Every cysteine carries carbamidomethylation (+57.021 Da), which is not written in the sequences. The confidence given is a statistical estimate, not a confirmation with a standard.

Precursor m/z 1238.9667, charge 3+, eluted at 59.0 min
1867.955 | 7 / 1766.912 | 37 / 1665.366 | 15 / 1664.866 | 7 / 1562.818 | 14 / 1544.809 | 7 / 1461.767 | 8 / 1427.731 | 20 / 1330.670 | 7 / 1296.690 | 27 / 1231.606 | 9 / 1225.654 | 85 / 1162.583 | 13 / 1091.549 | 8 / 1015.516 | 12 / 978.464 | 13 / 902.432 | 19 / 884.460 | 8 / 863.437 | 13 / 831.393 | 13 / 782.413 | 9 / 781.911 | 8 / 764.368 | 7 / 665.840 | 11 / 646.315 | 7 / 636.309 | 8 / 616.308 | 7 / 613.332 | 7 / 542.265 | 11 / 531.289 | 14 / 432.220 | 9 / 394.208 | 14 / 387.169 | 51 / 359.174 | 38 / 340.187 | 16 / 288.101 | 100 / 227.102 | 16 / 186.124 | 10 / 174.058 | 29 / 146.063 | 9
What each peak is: 432.220 [y3 +QER]; 531.289 [y4 +V]; 646.315 [y5 +D]; 831.393 [y7 +NA]; 902.432 [y8 +A]; 1015.516 [y9 +L]; 1225.654 [y11 +PI]; 613.332 [y11(2+)]; 1296.690 [y12 +A]; 1427.731 [y13 +M]; 1766.912 [y16 +PEI]; 1867.955 [y17 +T]; 1664.866 [y33(2+)]; 174.058 [b1 +[+42.0106]-M]; 288.101 [b2 +N]; 387.169 [b3 +V]; 146.063 [a1]; 227.102 [internal PE]; 340.187 [internal PEI]; 394.208 [internal PAGPA]; 542.265 [internal PEIMA]; 1665.366 [y33(2+)+i]
First choice: [+42.0106]-MNVPAGPAGGQQVDLASVLTPEIMAPILANADVQER
Probability: 90%
Next best: none in contention
Molecular formula: C160H264N44O53S2 | Theoretical neutral mass: 3713.8757 Da | Backbone bonds with an ion: 14 of 35 | Source protein: Proteasomal ubiquitin receptor ADRM1 (ADRM1, Q16186) | Position in protein: 274-309 | Species: Homo sapiens | Neutral mass: 3713.878 Da | Stretches of unproven order: P4-L19, P21-I23, P26-I27, N30-A31, Q34-R36

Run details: Sampled organism(s): Homo sapiens. Fragmentation method: HCD.